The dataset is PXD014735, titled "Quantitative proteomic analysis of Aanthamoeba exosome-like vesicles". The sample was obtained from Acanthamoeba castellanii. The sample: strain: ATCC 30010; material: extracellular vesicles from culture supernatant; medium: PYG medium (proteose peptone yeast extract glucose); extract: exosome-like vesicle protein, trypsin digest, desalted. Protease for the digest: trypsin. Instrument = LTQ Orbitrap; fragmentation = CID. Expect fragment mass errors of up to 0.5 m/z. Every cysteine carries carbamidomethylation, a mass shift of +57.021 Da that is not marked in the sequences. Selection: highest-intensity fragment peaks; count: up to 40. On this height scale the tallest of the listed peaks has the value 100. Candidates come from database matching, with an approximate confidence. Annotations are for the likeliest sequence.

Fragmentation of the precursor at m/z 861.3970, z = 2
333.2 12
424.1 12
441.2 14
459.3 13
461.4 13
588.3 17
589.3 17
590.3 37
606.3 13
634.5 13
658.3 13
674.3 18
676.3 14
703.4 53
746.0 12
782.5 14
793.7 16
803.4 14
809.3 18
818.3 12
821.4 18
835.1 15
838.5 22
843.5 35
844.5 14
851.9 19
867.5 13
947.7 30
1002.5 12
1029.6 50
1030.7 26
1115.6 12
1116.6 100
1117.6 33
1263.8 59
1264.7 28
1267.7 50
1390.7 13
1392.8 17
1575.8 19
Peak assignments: 333.2 (y_2), 461.4 (y_3), 590.3 (y_4), 703.4 (y_5), 1029.6 (y_7), 1116.6 (y_8), 1263.8 (y_9), 1392.8 (y_10), 782.5 (y_12^2), 818.3 (y_13^2), 459.3 (b_5), 606.3 (b_6), 1575.8 (b_13), 441.2 (b_5-H2O), 588.3 (b_6-H2O), 589.3 (b_6-NH3), 676.3 (b_7-NH3), 1002.5 (b_9-NH3), 1115.6 (b_10-NH3), 1030.7 (y_7 iso1), 1117.6 (y_8 iso1), 1264.7 (y_9 iso1)
Call: SAGNEFSYYIEQWK (very high)
Elemental formula: C80H108N18O25
Calculated mass: 1720.7733 Da
Mass error: +3.6 ppm
Share of listed intensity explained: 63%
Precursor neutral mass: 1720.779 Da
Order not shown by the fragments: G3-N4